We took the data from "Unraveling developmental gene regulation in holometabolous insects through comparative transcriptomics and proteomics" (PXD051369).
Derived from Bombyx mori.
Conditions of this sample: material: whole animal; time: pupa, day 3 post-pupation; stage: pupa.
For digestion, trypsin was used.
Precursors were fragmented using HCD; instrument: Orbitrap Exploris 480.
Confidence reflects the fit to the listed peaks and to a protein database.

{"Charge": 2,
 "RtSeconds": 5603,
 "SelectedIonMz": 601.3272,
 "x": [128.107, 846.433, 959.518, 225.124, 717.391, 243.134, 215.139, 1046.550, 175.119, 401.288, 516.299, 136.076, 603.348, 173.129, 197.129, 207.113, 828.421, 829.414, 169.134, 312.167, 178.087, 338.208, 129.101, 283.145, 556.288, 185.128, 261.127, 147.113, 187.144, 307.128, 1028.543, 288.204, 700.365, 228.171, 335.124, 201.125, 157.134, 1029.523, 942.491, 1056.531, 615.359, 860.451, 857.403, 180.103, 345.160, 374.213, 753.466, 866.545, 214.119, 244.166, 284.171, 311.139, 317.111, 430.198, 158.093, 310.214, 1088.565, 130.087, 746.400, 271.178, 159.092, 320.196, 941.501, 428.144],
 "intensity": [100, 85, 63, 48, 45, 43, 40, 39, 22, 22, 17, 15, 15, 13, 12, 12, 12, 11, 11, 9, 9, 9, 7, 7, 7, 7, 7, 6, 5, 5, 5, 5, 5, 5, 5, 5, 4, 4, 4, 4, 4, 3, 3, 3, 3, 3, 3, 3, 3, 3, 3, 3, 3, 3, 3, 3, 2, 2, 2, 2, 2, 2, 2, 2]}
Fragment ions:
- 175.119: y1 +R
- 288.204: y2 +L
- 401.288: y3 +L
- 603.348: y5 +SD
- 717.391: y6 +N
- 846.433: y7 +E
- 959.518: y8 +I
- 1046.550: y9 +S
- 243.134: b2 +(+42.01)-LS
- 158.093: y1-NH3
- 271.178: y2-NH3
- 700.365: y6-NH3
- 828.421: y7-H2O
- 829.414: y7-NH3
- 941.501: y8-H2O
- 942.491: y8-NH3
- 1028.543: y9-H2O
- 1029.523: y9-NH3
- 225.124: b2-H2O
- 338.208: b3-H2O
- 128.107: a1
- 215.139: a2
- 173.129: int SI-CO
- 201.125: int SI
- 317.111: int NSD
- 430.198: int NSDL
Call: (+42.01)-LSIENSDLLR [85%]
Mods: acetylation on the N-terminus
Elemental formula: C51H88N14O19
Calculated mass: 1200.6350 Da
Error: +4.0 ppm
Bonds covered: 8 of 9
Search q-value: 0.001